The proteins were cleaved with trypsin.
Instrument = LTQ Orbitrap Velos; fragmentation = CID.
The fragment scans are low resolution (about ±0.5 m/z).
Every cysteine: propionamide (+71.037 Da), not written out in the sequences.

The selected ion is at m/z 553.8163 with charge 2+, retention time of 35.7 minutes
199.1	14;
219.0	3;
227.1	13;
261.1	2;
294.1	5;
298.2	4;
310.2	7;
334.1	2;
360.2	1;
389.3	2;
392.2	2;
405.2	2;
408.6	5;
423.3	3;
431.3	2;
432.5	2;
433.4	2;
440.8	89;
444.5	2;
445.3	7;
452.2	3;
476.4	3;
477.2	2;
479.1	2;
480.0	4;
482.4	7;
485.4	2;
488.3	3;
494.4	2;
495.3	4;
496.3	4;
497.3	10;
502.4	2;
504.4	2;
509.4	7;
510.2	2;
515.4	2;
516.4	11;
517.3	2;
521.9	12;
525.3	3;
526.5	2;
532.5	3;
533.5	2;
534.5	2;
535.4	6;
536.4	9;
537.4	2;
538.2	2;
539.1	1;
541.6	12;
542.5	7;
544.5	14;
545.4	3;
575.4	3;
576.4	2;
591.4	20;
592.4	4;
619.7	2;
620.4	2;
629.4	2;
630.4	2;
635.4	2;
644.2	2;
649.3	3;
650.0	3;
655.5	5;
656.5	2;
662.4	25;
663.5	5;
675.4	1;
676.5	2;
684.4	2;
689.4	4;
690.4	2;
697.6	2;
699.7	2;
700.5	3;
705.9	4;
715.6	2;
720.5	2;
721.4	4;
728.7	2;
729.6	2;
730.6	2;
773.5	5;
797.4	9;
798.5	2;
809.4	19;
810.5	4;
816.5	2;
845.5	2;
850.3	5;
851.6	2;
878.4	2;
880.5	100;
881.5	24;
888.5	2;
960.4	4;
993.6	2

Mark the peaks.
ion	m/z
y8	880.5
y8 2+	440.8
y6	662.4
y8 isotope	881.5
y5	591.4
y7	809.4
a2	199.1
b2	227.1
b5	516.4
y9 2+	497.3
b8	797.4
b4	445.3
y2	310.2
y6 isotope	663.5
y5 isotope	592.4
b3	298.2
y7 isotope	810.5
y3	423.3
b7	684.4
b8 isotope	798.5
b5 isotope	517.3

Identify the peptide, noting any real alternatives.
LIAM[Oxidation]APAIYK (confidence 99%)

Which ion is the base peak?
The identity of the m/z 880.5 peak is y8: the last 8 residues (AMAPAIYK), charge 1+.

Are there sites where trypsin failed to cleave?
No missed cleavages.

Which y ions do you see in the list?
y2, y3, y5, y6, y7, y8 and y9.